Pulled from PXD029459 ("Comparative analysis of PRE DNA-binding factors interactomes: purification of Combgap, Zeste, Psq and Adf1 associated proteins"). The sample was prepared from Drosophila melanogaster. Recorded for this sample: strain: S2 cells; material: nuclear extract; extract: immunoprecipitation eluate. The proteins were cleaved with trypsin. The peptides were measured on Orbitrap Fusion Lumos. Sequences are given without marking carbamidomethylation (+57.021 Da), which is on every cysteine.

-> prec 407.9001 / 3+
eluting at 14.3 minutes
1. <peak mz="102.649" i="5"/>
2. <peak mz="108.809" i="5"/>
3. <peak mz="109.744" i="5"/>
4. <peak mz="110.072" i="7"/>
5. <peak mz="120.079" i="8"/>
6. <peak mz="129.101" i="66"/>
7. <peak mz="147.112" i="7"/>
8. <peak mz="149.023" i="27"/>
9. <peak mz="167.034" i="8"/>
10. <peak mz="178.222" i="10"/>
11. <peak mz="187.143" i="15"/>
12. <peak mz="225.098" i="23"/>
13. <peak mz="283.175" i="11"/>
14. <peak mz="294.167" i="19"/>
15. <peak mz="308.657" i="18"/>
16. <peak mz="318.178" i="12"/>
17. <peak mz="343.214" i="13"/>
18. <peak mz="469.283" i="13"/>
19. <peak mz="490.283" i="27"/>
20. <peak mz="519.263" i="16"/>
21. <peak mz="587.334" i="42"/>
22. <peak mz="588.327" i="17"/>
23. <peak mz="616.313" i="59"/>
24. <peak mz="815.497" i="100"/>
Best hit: SHKPGKPFAPR - 90%
Modified residues: none
Elemental formula: C56H88N18O13
Explained intensity: 26%
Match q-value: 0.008
Stretches of unproven order: S1-H2, K3-K6, A9-R11
Interpreted peaks: 110.072: Imm-H; 120.079: Imm-F; 225.098: b2; 294.167: y5^2; 343.214: y3; 490.283: y4; 587.334: y5